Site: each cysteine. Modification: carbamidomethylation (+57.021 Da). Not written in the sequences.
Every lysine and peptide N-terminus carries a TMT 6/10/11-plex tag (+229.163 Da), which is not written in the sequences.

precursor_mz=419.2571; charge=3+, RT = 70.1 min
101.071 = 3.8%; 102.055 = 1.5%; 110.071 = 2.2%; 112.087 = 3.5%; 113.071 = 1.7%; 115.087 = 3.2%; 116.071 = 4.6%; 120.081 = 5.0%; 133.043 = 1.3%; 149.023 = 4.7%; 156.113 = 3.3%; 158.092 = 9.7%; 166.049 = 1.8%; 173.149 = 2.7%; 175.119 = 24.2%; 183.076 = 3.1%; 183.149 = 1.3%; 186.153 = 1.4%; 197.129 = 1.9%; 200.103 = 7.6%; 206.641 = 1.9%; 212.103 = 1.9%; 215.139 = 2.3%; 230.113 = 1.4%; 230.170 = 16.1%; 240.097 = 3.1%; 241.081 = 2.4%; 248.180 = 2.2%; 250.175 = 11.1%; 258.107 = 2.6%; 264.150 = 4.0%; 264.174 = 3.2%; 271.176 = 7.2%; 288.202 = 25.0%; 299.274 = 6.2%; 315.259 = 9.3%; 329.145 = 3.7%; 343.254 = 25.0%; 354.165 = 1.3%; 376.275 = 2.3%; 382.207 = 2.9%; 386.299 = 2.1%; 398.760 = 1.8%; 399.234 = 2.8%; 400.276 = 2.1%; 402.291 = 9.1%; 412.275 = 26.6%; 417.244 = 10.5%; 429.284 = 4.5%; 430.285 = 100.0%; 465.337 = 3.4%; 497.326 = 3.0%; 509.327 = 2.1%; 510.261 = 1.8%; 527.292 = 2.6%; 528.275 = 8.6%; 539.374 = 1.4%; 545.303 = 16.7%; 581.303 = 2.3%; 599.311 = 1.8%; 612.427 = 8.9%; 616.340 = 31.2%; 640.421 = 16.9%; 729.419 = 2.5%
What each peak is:
y1: 175.119
y2: 288.202
y3: 417.244
y4: 545.303
y5: 616.340
y6: 729.419
b1: 343.254
b2: 430.285
b4: 640.421
y1-NH3: 158.092
y2-NH3: 271.176
y3-H2O: 399.234
y4-H2O: 527.292
y4-NH3: 528.275
y4-H2O²⁺: 264.150
y5-NH3: 599.311
b2-H2O: 412.275
b3-H2O: 509.327
a1: 315.259
a2: 402.291
a4: 612.427
int(AQ): 200.103
int(QE-CO): 230.113
int(QE-H2O): 240.097
int(QE): 258.107
int(AQE): 329.145
immonium Q: 101.071
immonium E: 102.055
immonium R-NH3: 112.087
tag ion: 230.170
Peptide: LSPLAQELR
Reliability: 0.99
Lower-ranked matches: none
Modified residues: only the fixed ones
Calculated mass: 1254.7499 Da
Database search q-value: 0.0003
Source protein: Apolipoprotein A-I (APOA1, P15497)
Residues whose order the peaks leave open: none

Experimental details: The sample was prepared from Bos taurus. Experimental condition: strain: Holstein; material: blood plasma. The enzyme used for digestion was trypsin. The mass spectrometer used for acquisition was Q Exactive Plus.